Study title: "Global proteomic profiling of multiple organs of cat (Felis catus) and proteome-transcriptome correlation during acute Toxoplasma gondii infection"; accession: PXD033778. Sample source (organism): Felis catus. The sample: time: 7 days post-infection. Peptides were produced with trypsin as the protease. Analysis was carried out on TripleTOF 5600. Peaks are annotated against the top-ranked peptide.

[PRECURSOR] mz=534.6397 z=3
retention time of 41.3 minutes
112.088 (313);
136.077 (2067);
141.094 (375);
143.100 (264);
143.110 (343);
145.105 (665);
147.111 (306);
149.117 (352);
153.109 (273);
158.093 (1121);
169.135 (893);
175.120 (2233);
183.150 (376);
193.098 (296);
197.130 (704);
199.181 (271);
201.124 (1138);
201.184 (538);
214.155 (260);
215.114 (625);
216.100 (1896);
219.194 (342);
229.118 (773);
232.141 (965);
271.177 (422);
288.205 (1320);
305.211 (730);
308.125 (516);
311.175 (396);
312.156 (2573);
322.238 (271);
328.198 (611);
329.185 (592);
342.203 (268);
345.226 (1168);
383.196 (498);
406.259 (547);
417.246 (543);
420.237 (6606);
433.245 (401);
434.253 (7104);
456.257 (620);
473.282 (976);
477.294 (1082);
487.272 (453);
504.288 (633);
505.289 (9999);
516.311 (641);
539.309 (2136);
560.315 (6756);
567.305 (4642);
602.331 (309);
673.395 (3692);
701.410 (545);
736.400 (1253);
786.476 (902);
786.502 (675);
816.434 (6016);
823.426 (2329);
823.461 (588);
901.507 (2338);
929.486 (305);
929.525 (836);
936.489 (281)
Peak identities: R-NH3 immonium at 112.09, y1-NH3 at 158.09, int PV-CO at 169.14, y1 at 175.12, int PV at 197.13, int LS at 201.12, y2-NH3 at 215.11, int DL at 229.12, y2 at 232.14, cleaved tag at 305.21, int PVD at 312.16, y3-NH3 at 328.20, int DLL at 342.20, y3 at 345.23, a1 at 406.26, b1 at 434.25, y4-NH3 at 456.26, y4 at 473.28, a2 at 477.29, b2-H2O at 487.27, b2 at 505.29, y5 at 560.32, y6 at 673.40, b4 at 701.41, y7 at 786.48, b5 at 816.43, y8 at 901.51, b6 at 929.53
First choice: (+304.21)-EAPVDLLSQIGR (confident, 99%)
Precursor mass error: -7.4 ppm; Backbone bonds with an ion: 10 of 11; From protein: Transmembrane protein 109 (TMEM109, A0ABI8ANI3); Protein positions: 44-55